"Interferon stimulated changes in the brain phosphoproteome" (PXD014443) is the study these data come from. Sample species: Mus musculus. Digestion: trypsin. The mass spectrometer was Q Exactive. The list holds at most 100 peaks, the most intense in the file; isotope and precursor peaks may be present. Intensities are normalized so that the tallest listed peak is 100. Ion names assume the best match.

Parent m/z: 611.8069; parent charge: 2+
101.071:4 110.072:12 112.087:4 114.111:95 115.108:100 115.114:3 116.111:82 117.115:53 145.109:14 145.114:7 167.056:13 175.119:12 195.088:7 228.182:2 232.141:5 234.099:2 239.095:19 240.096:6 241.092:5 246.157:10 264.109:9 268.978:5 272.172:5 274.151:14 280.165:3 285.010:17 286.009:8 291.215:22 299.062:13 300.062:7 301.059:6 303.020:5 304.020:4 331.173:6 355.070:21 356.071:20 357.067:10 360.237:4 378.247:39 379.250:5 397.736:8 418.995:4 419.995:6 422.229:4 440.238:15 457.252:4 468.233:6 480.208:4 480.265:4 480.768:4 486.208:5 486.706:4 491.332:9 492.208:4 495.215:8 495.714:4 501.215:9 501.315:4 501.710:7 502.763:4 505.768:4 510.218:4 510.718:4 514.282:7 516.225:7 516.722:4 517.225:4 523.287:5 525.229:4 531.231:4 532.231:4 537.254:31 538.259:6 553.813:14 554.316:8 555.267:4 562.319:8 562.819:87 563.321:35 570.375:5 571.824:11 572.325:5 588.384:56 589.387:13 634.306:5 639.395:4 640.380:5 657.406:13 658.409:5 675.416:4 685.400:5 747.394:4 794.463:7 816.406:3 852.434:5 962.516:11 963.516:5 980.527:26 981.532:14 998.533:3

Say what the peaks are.
291.22	y1 +K(itraq4)
378.25	y2 +S
491.33	y3 +L
588.38	y4 +P
274.15	b1 +(itraq4)-E
331.17	b2 +G
468.23	b3 +H
360.24	y2-H2O
570.38	y4-H2O
657.41	y5-H3PO4
794.46	y6-H3PO4
397.74	y6-H3PO4^2+
537.25	b4-H3PO4
634.31	b5-H3PO4
747.39	b6-H3PO4
246.16	a1
440.24	a3
562.82	prec-H3PO4^2+
195.09	GH internal
110.07	immonium H
145.11	intact tag
114.11	reporter ion
115.11	reporter ion
115.11	reporter ion
116.11	reporter ion
117.12	reporter ion
379.25	y2 iso1
538.26	b4-H3PO4 iso1
563.32	prec-H3PO4^2+ iso1
589.39	y4 iso1
658.41	y5-H3PO4 iso1

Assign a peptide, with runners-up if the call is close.
(itraq4)-EGHS(ph)PLSK(itraq4), 0.99

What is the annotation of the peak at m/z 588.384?
The peak at m/z 588.384 is y4: the last 4 residues (PLSK), charge 1+.